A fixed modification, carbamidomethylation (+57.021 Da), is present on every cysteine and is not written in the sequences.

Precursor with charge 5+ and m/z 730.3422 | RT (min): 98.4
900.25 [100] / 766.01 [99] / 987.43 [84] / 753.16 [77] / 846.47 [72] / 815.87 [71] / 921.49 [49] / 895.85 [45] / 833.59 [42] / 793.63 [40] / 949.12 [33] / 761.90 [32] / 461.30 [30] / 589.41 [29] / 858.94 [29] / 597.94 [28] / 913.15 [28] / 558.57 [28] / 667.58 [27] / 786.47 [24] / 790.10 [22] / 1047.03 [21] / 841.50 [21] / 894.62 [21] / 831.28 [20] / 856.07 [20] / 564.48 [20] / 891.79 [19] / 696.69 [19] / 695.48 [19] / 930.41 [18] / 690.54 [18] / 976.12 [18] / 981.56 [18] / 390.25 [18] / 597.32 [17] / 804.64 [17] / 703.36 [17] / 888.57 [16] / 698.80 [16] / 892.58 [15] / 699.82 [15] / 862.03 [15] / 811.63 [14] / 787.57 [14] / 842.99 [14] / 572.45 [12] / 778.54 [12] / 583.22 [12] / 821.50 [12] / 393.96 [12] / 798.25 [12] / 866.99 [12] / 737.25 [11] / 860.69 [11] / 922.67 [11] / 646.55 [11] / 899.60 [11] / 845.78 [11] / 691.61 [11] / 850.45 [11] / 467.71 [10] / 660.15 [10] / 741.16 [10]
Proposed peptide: unknown

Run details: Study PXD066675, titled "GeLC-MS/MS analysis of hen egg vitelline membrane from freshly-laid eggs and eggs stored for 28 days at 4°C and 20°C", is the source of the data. Material from Gallus gallus was analysed. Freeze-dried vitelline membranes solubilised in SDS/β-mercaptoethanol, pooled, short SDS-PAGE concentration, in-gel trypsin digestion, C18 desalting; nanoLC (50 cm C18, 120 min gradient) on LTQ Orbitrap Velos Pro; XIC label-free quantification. Sample conditions: strain: Lohmann Tradition laying hens; material: egg vitelline membrane; time: 28 days storage; treatment: storage at 20 °C. Proteins were proteolysed with trypsin. Instrument used: LTQ Orbitrap Velos. Expect fragment mass errors of up to 0.5 m/z.